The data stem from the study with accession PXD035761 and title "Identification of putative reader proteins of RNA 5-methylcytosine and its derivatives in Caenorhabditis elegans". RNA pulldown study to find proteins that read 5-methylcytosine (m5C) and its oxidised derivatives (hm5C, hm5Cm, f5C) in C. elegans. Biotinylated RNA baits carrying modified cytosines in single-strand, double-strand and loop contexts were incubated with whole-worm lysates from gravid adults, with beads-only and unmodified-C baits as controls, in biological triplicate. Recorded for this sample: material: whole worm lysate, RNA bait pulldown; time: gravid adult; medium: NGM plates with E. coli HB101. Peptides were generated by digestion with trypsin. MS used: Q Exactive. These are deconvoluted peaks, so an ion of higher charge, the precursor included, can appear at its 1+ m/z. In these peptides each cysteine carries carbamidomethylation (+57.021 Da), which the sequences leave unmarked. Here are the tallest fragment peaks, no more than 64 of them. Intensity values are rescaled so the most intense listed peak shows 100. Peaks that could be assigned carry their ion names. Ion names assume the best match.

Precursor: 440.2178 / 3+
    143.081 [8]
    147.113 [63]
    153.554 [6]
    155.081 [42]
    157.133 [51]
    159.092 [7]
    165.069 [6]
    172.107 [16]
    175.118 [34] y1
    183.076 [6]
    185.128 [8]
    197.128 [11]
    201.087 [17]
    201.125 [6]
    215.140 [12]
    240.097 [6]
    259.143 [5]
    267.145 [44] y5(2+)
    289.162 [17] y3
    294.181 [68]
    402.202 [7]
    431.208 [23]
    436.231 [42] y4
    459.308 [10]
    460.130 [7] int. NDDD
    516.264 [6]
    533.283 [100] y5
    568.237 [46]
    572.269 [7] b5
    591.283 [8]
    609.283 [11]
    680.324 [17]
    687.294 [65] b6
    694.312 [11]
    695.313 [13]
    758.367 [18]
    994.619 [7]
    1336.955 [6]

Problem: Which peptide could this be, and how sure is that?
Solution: KVNDDDVPFGGR
Confidence: confident
Next best: none